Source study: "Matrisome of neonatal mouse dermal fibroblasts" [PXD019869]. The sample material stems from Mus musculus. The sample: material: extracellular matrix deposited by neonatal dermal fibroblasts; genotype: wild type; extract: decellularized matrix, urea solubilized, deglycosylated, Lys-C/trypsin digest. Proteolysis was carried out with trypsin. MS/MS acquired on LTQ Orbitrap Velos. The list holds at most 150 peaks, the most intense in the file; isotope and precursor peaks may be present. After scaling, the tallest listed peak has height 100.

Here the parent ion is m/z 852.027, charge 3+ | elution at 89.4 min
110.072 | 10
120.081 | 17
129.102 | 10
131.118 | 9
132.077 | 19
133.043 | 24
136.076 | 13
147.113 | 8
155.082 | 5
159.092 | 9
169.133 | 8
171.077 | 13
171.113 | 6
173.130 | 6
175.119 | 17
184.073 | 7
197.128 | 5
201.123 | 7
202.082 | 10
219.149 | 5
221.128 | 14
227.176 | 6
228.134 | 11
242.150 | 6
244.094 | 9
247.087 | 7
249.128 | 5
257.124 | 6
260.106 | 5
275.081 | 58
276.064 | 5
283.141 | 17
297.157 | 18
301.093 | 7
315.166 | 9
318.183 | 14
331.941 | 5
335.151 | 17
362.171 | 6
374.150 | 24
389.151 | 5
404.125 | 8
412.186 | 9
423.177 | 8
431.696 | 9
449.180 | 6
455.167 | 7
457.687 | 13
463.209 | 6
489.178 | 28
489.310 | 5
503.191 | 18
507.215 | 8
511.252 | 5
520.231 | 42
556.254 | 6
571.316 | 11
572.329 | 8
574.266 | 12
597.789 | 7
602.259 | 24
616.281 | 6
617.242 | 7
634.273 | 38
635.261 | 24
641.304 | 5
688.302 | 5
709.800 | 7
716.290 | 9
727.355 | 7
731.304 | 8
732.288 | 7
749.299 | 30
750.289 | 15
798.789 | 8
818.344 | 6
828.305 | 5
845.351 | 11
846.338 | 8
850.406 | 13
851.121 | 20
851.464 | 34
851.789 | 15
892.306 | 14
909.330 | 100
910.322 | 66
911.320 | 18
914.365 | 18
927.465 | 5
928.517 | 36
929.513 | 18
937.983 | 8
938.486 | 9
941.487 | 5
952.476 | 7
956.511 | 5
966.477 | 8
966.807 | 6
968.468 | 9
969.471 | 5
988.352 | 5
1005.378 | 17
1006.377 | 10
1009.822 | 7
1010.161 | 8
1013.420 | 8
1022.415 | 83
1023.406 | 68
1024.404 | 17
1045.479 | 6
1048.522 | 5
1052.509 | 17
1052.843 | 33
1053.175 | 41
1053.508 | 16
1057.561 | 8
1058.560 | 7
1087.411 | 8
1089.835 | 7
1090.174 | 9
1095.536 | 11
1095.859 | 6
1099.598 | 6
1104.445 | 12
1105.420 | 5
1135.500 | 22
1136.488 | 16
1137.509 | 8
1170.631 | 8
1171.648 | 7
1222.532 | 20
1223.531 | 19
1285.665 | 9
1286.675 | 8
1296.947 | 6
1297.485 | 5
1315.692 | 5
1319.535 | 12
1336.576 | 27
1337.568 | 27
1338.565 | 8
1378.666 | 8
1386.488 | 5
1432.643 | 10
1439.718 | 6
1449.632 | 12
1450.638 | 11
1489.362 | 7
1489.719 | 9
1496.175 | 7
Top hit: NC[Carbamidomethyl]VDINEC[Carbamidomethyl]VLNSLLC[Carbamidomethyl]DNGQC[Carbamidomethyl]R as its M+1 isotope (confidence 0.50) / NC[Carbamidomethyl]VDINEC[Carbamidomethyl]VLN[Deamidated]SLLC[Carbamidomethyl]DNGQC[Carbamidomethyl]R (confidence 0.35)
Species: Mus musculus
Measured neutral mass: 2553.059 Da (M+1 peak)
Peak assignments for the first candidate:
| m/z | ion |
|---|---|
| 133.043 | imm(C(cam)) |
| 173.130 | SL-CO internal |
| 175.119 | y1 |
| 184.073 | NS-H2O internal |
| 201.123 | SL internal |
| 202.082 | NS internal |
| 227.176 | LL internal |
| 228.134 | IN internal |
| 244.094 | NE internal |
| 247.087 | a2 |
| 260.106 | C[Carbamidomethyl]V internal |
| 275.081 | b2 |
| 276.064 | C[Carbamidomethyl]D internal |
| 297.157 | LNS-H2O internal |
| 315.166 | LNS internal |
| 335.151 | y2 |
| 374.150 | b3 |
| 389.151 | EC[Carbamidomethyl]V internal |
| 404.125 | NEC[Carbamidomethyl] internal |
| 455.167 | y7++ |
| 463.209 | y3 |
| 489.178 | b4 |
| 503.191 | NEC[Carbamidomethyl]V internal |
| 520.231 | y4 |
| 574.266 | a5 |
| 602.259 | b5 |
| 617.242 | y5-NH3 |
| 634.273 | y5 |
| 749.299 | y6 |
| 845.351 | b7 |
| 892.306 | y7-NH3 |
| 909.330 | y7 |
| 988.352 | b8-NH3 |
| 1005.378 | b8 |
| 1006.377 | b8 iso1 |
| 1022.415 | y8 |
| 1087.411 | b9-NH3 |
| 1104.445 | b9 |
| 1135.500 | y9 |
| 1222.532 | y10 |
| 1223.531 | y10 iso1 |
| 1336.576 | y11 |
| 1337.568 | y11 iso1 |
| 1338.565 | y11 iso2 |
| 1432.643 | y12-NH3 |